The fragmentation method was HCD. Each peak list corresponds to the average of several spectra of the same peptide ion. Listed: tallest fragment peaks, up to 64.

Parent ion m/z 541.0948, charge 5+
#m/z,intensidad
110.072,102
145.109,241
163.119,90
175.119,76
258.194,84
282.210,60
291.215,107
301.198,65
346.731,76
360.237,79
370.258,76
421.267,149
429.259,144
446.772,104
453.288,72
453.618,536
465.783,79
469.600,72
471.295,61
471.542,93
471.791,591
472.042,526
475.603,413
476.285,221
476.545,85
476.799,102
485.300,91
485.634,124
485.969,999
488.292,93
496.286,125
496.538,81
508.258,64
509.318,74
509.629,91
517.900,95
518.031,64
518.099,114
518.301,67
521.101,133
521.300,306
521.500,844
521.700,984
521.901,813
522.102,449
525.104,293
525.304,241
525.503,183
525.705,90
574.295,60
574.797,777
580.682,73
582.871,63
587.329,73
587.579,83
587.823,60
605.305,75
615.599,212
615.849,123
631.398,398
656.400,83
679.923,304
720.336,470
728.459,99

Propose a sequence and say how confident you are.
1. [+144.1021]-LSMEDSK[+144.1021]S[+79.9663]PPPK[+144.1021]AEEK[+144.1021]K[+144.1021] (90%)
2. [+144.1021]-LSMEDS[+79.9663]K[+144.1021]SPPPK[+144.1021]AEEK[+144.1021]K[+144.1021] (5%)
The peaks do not settle the modification site.

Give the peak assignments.
291.22 → y1 +K[+144.1021]
282.21 → y2²⁺ +K[+144.1021]
346.73 → y3²⁺ +E
446.77 → y5²⁺ +AE
582.87 → y6²⁺ +K[+144.1021]
631.40 → y7²⁺ +P
421.27 → y7³⁺
679.92 → y8²⁺ +P
453.62 → y8³⁺
485.97 → y9³⁺ +P
258.19 → b1 +[+144.1021]-L
605.31 → b4 +SME
720.34 → b5 +D
574.80 → b8-H3PO4²⁺
521.50 → parent-H3PO4⁵⁺
145.11 → cleaved tag
521.70 → parent-H3PO4⁵⁺ isotope
521.90 → parent-H3PO4⁵⁺ 2nd isotope
522.10 → parent-H3PO4⁵⁺ 3rd isotope

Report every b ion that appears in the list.
b1, b4 and b5.

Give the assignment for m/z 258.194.
m/z: 258.194 | Ion: b1 | Description: the first residue (L), charge 1+

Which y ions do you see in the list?
y1, y2, y3, y5, y6, y7, y8 and y9.